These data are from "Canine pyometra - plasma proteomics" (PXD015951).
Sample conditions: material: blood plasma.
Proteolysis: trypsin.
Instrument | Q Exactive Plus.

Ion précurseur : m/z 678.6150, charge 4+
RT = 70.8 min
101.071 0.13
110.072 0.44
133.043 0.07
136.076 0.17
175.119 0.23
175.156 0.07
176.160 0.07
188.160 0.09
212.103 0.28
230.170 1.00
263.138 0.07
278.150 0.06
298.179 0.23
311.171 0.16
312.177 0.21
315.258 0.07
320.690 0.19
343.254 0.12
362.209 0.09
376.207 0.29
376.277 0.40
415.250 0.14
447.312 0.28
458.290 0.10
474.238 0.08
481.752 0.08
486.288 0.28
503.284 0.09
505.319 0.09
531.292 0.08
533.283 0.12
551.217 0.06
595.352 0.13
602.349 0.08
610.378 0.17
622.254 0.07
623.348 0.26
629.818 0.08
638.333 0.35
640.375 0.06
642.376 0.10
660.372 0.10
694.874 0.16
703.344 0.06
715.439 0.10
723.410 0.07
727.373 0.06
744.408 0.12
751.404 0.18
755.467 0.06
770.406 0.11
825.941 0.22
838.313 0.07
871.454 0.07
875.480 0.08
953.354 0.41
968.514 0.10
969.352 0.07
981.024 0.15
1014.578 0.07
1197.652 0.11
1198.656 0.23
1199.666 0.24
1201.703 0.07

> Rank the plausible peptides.
[+229.1629]-GQAHQPNVYVLPPSRDEMSK[+229.1629]
Match confidence: firm

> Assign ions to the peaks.
101.071: Imm-Q, 110.072: Imm-H, 136.076: Imm-Y, 230.170: whole tag, 311.171: internal-PNV, 312.177: b4++, 362.209: internal-VYV, 376.207: b5++, 376.277: y1+, 415.250: b2+, 458.290: a3+, 474.238: internal-PNVY, 481.752: b7++, 486.288: b3+, 531.292: b8++, 595.352: a4+, 623.348: b4+, 629.818: y9-NH3++, 638.333: y9++, 694.874: y10++, 723.410: a5+, 744.408: y11++, 751.404: b5+, 825.941: y12++, 875.480: y13++, 981.024: y15++

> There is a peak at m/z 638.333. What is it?
Ion y9++ is the peak at m/z 638.333: the last 9 residues (PPSRDEMSK), charge 2+.

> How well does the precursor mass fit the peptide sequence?
m/z calculated: 678.6139. Resulting error: +1.6 ppm.

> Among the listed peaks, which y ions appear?
y1, y9, y10, y11, y12, y13 and y15.

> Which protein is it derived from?
Ig-like domain-containing protein (A0A8C0M9B5), residues 424 to 443; the same sequence is also encoded elsewhere (other genes: 9).